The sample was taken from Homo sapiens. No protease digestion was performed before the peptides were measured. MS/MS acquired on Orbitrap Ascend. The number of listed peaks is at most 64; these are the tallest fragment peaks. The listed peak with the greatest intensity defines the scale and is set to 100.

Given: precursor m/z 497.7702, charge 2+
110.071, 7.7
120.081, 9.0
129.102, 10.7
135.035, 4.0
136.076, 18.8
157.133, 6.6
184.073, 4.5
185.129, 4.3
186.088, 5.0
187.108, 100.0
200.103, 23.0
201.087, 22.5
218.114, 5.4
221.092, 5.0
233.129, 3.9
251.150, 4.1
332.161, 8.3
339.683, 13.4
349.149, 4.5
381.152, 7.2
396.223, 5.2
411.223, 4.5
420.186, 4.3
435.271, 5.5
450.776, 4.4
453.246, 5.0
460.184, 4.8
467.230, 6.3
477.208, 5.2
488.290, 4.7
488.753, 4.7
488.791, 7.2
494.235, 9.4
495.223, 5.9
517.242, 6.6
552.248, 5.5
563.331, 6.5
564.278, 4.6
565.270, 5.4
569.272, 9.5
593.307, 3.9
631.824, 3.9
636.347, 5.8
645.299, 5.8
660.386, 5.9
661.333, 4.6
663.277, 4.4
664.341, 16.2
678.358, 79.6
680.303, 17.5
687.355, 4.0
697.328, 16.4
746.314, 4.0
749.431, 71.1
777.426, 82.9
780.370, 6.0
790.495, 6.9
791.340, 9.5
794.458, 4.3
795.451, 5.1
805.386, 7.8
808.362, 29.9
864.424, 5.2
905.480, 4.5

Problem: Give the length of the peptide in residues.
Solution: It has 9 residues.

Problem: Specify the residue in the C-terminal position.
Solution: Residue: alanine (A).

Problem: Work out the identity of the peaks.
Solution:
- 218.114: y2
- 697.328: y6
- 185.129: b2
- 435.271: b4
- 563.331: b5
- 678.358: b6
- 339.683: b6^2
- 777.426: b7
- 905.480: b8
- 453.246: b8^2
- 200.103: y2-H2O
- 201.087: y2-NH3
- 680.303: y6-NH3
- 864.424: y8-NH3
- 661.333: b6-NH3
- 157.133: a2
- 749.431: a7
- 381.152: internal HQD
- 494.235: internal LHQD
- 110.071: Imm-H

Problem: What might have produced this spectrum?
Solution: LALHQDVQA
How sure: 0.99

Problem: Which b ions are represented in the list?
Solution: b2, b4, b5, b6, b7 and b8.